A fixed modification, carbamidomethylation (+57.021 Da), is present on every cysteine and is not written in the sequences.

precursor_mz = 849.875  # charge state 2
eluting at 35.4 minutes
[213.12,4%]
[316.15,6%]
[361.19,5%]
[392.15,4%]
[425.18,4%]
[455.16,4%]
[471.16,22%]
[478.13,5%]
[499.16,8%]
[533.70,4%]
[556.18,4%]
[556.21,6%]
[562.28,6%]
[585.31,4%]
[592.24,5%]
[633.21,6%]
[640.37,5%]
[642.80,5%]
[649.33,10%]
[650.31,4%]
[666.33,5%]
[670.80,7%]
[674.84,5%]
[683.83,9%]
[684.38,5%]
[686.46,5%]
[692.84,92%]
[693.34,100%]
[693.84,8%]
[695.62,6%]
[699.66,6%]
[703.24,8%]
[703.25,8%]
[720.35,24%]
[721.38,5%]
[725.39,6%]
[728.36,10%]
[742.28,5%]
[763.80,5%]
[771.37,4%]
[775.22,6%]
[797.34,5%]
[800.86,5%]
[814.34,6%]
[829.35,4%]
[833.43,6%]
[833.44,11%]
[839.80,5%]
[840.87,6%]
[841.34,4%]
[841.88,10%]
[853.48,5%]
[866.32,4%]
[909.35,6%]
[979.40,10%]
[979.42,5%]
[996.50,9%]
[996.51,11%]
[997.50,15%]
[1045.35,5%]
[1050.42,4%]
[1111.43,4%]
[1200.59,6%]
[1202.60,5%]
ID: Y[Phospho]APSGFYIASGDVSGK
Assignment confidence: high, 99%
Runners-up: none close
Modified residues: phosphorylation on Y1; Chemical formula: C74H108N17O27P; Theoretical neutral mass: 1697.7338 Da; Bond coverage: 9 of 15; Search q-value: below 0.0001; Taxon: Homo sapiens; Precursor neutral mass: 1697.735 Da; Order not shown by the fragments: P3-S4, G11-K16
Peak assignments:
m/z 471.16: a4
m/z 499.16: b4
m/z 556.18: b5
m/z 562.28: y6
m/z 683.83: y14-H2O(2+)
m/z 692.84: y14(2+)
m/z 693.34: y14(2+) 13C
m/z 703.25: b6
m/z 720.35: y8
m/z 728.36: y15(2+)
m/z 833.44: y9
m/z 840.87: parent-H2O(2+)
m/z 866.32: b7
m/z 979.40: b8
m/z 996.50: y10
m/z 1050.42: b9
m/z 1200.59: y12

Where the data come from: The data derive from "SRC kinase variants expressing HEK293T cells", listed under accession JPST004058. The sample is from Homo sapiens. Sample conditions: strain: HEK293T; material: cell lysate; extract: TiO2 phosphopeptide enrichment. The protein sample was treated with trypsin for digestion.